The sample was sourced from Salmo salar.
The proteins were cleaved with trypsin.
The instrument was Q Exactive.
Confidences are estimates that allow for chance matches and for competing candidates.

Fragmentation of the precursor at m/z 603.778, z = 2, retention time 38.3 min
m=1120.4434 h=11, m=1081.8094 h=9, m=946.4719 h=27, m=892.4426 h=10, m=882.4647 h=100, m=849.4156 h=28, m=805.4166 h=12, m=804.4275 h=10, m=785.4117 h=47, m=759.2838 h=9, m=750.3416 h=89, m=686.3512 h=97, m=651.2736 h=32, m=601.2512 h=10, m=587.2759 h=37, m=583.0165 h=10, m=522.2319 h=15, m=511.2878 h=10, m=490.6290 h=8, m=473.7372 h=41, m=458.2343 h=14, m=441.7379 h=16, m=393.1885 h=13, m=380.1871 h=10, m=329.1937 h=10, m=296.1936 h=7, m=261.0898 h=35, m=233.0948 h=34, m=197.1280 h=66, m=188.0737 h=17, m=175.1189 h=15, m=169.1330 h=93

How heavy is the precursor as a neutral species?
Applying (m/z − 1.00728) × 2 yields 1205.541 Da.

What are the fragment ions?
393.19  y3
522.23  y4
651.27  y5
750.34  y6
849.42  y7
946.47  y8
473.74  y8(2+)
261.09  b2
329.19  y3-CH4SO
458.23  y4-CH4SO
587.28  y5-CH4SO
785.41  y7-CH4SO
882.46  y8-CH4SO
441.74  y8-CH4SO(2+)
233.09  a2
296.19  internal PVV

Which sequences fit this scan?
MEPVVEEM[+15.9949]RA
ID confidence: confident

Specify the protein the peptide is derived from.
Apolipoprotein A-I (APOA1, B5XBH3), residues 161 to 170.

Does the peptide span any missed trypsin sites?
The chain stayed uncut after R9, which makes 1.

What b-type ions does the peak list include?
b2.